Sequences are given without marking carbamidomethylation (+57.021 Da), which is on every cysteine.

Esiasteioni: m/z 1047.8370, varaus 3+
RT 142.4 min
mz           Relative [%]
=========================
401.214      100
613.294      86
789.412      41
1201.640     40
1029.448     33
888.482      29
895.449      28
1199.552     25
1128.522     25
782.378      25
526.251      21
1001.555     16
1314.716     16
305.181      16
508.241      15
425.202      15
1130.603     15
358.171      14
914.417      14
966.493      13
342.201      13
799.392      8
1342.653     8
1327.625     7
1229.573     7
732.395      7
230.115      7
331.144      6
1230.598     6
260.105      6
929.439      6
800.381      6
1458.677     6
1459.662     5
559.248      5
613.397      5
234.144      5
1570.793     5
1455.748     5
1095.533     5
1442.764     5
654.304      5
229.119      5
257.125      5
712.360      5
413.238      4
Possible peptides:
1. ALEGDEKWTQAILDLMQAVDDSVPDPER, almost certain, 99%
Mods: none; Calculated mass: 3140.4972 Da; Backbone bonds with an ion: 15 of 27; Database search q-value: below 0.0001; Protein match: Elongation factor Tu (tuf, A0ACD4B3X4); Measured neutral mass: 3140.489 Da
Assignments: [(401.214, "y3"), (613.294, "y5"), (1029.448, "y9"), (1199.552, "y11"), (1128.522, "y10"), (782.378, "y7-NH3"), (914.417, "y8"), (342.201, "int. ILD"), (799.392, "y7"), (1342.653, "b12"), (1327.625, "y12"), (1229.573, "b11"), (230.115, "int. TQ"), (331.144, "int. MQA"), (260.105, "int. MQ"), (929.439, "b8"), (1458.677, "y13"), (559.248, "int. DEKW"), (1570.793, "b14"), (1455.748, "b13"), (229.119, "int. LD"), (712.360, "y6"), (413.238, "int. AILD")]

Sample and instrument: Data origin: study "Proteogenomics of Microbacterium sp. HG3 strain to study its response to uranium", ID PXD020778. The sample comes from Microbacterium sp. Sample conditions: strain: HG3. The digest was prepared with trypsin. Analysis was carried out on Q Exactive HF.